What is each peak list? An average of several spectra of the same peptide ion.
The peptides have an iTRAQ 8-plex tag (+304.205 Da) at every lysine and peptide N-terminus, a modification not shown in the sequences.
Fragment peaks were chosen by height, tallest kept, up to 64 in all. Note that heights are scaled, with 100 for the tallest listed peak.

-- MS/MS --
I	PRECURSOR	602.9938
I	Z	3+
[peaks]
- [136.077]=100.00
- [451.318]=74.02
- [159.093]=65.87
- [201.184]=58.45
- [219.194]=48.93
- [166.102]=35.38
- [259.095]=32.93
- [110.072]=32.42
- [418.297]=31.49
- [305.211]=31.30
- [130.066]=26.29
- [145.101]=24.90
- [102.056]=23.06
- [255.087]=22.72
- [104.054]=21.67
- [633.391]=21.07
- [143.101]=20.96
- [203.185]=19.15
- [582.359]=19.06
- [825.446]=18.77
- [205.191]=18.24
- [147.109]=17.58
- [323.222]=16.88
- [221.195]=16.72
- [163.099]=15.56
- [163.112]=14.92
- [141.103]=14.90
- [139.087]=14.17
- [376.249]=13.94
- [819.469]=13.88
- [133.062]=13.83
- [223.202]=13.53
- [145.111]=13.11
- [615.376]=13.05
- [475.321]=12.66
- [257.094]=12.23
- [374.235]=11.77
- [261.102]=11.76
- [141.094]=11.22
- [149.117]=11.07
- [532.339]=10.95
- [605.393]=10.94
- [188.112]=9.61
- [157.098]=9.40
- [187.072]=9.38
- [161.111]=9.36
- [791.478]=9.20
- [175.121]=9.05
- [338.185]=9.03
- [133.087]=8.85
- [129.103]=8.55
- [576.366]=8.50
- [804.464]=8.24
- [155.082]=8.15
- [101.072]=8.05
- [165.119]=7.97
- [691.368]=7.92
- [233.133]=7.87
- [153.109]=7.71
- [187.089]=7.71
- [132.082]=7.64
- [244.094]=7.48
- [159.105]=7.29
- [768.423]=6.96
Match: IGGTWYGGEMK
Confidence: secure, 99%
Intensity explained: 40%
Protein's organism: Escherichia coli
Assignments: y1 451.318; y2 582.359; y4 768.423; y5 825.446; b1 418.297; b2 475.321; b3 532.339; b4 633.391; b5 819.469; b4-H2O 615.376; a4 605.393; a5 791.478; GGE internal 244.094; immonium E 102.056; immonium M 104.054; immonium Y 136.077; immonium W 159.093; whole tag 305.211

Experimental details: Taxon: Escherichia coli. The method of fragmentation was HCD.